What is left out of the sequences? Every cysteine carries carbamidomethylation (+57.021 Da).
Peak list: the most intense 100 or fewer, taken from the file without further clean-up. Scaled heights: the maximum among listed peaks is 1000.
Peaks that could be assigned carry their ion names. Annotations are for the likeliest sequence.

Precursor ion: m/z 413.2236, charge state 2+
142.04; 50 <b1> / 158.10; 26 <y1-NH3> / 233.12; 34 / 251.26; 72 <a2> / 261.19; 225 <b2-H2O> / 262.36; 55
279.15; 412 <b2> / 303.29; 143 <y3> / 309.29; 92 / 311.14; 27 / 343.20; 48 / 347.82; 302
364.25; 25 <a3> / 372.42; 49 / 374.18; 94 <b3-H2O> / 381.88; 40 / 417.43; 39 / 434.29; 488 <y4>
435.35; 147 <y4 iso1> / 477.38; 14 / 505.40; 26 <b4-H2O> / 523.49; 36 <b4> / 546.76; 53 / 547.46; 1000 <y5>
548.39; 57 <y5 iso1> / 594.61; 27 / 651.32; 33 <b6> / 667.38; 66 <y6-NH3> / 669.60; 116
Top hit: (fo)-LHIMAGR (fairly confident, 85%) / other (doubtful, 15%)
Formula: C35H60N12O9S
Calculated mass: 824.4327 Da
Precursor mass error: -0.1 ppm
Matched intensity: 76%
Cleavages seen: 5 of 6
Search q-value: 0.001
Measured neutral mass: 824.433 Da
Residues whose order the peaks leave open: A5-G6

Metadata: Species of origin: Homo sapiens. Conditions of this sample: material: blood plasma, immunodepleted of 14 abundant proteins. Proteins were subjected to digestion with trypsin. MS2 spectra: CID, acquired on LTQ Orbitrap Elite. Fragment m/z values are accurate only to about 0.5.